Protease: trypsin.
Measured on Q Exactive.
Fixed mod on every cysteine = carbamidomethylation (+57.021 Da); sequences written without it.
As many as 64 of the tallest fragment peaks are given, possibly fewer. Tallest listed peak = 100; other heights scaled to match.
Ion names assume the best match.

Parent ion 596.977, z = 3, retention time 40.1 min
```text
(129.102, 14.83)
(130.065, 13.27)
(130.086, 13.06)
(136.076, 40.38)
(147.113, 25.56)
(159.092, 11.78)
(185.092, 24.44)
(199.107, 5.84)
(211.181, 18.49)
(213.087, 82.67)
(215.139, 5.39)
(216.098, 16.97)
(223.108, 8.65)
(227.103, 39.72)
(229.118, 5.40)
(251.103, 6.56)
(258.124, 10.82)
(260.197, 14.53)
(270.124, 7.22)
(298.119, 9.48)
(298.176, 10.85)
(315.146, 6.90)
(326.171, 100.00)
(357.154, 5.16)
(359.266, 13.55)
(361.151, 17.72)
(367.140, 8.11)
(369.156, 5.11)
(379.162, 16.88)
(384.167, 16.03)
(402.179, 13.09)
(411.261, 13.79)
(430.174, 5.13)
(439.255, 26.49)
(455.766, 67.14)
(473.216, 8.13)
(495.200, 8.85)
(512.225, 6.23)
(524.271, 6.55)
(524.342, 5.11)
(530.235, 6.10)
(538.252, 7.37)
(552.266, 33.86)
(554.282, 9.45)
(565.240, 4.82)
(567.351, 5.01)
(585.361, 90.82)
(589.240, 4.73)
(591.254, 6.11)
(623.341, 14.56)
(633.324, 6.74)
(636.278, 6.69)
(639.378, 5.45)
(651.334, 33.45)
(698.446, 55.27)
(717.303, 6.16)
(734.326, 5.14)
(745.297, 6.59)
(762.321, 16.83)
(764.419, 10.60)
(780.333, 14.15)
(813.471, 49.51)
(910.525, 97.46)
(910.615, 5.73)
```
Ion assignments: 129.102 y1-H2O+, 130.086 y1-NH3+, 136.076 imm Y, 147.113 y1+, 159.092 imm W, 185.092 int PD-CO, 199.107 int PE-CO, 213.087 int PD, 216.098 int SQ, 223.108 a2+, 227.103 int PE, 229.118 int DL, 251.103 b2+, 258.124 int WA, 260.197 y2+, 315.146 int QW, 326.171 int PDL, 359.266 y3+, 361.151 b3-H2O+, 379.162 b3+, 384.167 int SQW-H2O, 402.179 int SQW, 439.255 int LPEV, 455.766 y8++, 473.216 int SQWA, 552.266 int PDLPE, 565.240 b4+, 567.351 y5-H2O+, 585.361 y5+, 636.278 b5+, 651.334 int PDLPEV, 698.446 y6+, 762.321 b7-H2O+, 780.333 b7+, 813.471 y7+, 910.525 y8+
Plausible peptides:
1) YSQWAGSVPDLPEVIK (prob. 99%)
Modified residues: none
Chemical formula: C83H125N19O25
Theoretical neutral mass: 1787.9094 Da
Share of listed intensity explained: 82%
Neutral mass: 1787.909 Da
Residues whose order the peaks leave open: Y1-S2, G6-S7, P12-E13